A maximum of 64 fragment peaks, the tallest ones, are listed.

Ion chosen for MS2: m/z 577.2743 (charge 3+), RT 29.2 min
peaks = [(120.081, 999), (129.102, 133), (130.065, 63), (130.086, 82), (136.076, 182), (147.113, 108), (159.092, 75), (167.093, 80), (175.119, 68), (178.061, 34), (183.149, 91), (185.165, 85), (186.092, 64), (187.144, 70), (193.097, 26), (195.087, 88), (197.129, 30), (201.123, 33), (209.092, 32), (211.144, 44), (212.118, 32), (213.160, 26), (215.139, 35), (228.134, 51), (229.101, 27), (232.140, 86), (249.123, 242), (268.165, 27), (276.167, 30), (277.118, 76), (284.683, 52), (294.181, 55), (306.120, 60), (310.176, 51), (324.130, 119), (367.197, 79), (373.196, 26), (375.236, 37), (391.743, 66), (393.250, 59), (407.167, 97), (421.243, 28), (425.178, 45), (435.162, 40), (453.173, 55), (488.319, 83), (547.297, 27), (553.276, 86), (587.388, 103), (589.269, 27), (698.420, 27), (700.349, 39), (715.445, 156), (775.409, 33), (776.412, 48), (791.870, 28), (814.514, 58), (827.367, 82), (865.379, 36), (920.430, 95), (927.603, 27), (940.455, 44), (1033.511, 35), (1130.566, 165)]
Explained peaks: 120.08 is immonium F, 129.10 is y1-H2O, 130.09 is y1-NH3, 136.08 is immonium Y, 147.11 is y1, 159.09 is immonium W, 167.09 is int. GH-CO, 183.15 is int. PI-CO, 195.09 is int. GH, 211.14 is int. PI, 249.12 is a2, 268.17 is int. PIG, 277.12 is b2, 306.12 is int. EGH-H2O, 310.18 is y2, 324.13 is int. EGH, 367.20 is y3, 453.17 is int. EEGH, 553.28 is y4, 589.27 is b10++, 700.35 is y5, 791.87 is y13++, 920.43 is y7, 1033.51 is y8, 1130.57 is y9
Candidate: FEEGHPIGYFWGYK
Certainty: 99%
Theoretical neutral mass: 1728.7936 Da; Error: +4.3 ppm; Matched intensity: 60%; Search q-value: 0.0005

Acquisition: The peptides come from proteins digested with trypsin. Fragmentation by HCD; spectra measured on Q Exactive.